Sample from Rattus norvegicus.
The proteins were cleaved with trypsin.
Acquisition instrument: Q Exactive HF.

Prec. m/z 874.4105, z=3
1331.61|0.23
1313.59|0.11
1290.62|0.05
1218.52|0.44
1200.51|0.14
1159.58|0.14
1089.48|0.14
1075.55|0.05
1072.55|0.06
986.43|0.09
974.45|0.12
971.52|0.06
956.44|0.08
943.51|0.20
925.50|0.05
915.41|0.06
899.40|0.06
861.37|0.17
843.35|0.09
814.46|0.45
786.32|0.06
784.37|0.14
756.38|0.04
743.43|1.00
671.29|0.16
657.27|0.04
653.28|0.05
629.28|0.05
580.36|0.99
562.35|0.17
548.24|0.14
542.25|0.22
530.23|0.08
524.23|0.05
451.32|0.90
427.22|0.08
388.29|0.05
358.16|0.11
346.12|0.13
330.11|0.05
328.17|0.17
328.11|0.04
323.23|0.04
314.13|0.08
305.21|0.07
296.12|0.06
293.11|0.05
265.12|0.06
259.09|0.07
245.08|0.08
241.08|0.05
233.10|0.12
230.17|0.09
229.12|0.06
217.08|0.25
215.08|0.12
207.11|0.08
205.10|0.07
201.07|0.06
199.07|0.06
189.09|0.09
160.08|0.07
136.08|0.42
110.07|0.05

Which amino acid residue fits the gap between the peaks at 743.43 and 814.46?
They sit 71.03 apart, and that matches alanine (A) (residue mass 71.04).

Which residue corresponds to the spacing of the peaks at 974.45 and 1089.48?
Difference 115.03, in line with aspartate (D) (residue mass 115.03).

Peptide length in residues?
It has 20 residues.

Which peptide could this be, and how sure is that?
MTLSDPSELDELMSEEAYEK[TMTpro] 99%

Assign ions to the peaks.
451.32: y1 | 580.36: y2 | 743.43: y3 | 814.46: y4 | 943.51: y5 | 1072.55: y6 | 1159.58: y7 | 1290.62: y8 | 233.10: b2 | 548.24: b5 | 861.37: b8 | 974.45: b9 | 1089.48: b10 | 1218.52: b11 | 1331.61: b12 | 562.35: y2-H2O | 925.50: y5-H2O | 215.08: b2-H2O | 328.17: b3-H2O | 530.23: b5-H2O | 843.35: b8-H2O | 956.44: b9-H2O | 1200.51: b11-H2O | 1313.59: b12-H2O | 205.10: a2 | 189.09: internal-SE-CO | 199.07: internal-SE-H2O | 217.08: internal-SE | 229.12: internal-LD | 241.08: internal-EE-H2O | 245.08: internal-DE | 259.09: internal-EE | 265.12: internal-YE-CO | 293.11: internal-YE | 296.12: internal-PSE-H2O | 314.13: internal-PSE | 328.11: internal-SEE-H2O | 346.12: internal-SEE | 358.16: internal-ELD | 427.22: internal-PSEL | 542.25: internal-PSELD | 671.29: internal-PSELDE | 136.08: imm(Y) | 305.21: whole tag